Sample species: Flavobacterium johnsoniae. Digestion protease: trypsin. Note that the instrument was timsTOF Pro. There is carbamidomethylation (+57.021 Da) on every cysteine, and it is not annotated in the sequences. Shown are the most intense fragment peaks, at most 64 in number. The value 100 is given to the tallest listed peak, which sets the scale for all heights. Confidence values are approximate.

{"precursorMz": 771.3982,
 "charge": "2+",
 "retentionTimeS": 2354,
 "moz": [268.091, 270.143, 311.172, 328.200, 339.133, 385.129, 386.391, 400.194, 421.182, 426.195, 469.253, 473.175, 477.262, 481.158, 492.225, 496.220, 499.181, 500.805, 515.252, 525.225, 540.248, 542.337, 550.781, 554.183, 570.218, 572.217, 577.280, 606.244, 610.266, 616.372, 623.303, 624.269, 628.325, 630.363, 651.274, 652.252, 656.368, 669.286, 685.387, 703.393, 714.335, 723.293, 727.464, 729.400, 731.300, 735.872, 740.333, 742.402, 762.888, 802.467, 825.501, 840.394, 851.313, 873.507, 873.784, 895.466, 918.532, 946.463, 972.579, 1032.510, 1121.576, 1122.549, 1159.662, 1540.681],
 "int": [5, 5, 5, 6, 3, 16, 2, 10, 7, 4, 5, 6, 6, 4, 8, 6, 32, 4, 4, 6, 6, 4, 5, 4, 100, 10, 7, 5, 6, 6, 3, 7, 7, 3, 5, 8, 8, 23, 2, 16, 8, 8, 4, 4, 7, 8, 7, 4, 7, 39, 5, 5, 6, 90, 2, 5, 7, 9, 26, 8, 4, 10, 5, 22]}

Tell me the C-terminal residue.
Lysine (K).

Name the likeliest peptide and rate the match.
#1 (pyro)-QSDANAVAVSEQLVK - 0.99

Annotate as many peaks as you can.
  616.372 y5
  703.393 y6
  802.467 y7
  873.507 y8
  972.579 y9
  385.129 b4
  499.181 b5
  570.218 b6
  669.286 b7
  740.333 b8
  685.387 y6-H2O
  651.274 b7-H2O
  652.252 b7-NH3
  723.293 b8-NH3
  762.888 prec-NH3++

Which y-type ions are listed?
y5, y6, y7, y8 and y9.

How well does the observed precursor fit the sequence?
Compared with the calculated m/z (771.3939), the error amounts to +5.5 ppm.

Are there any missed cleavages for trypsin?
No missed sites.

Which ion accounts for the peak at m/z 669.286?
At m/z 669.286: b7, corresponding to the first 7 residues (QSDANAV), charge 1+.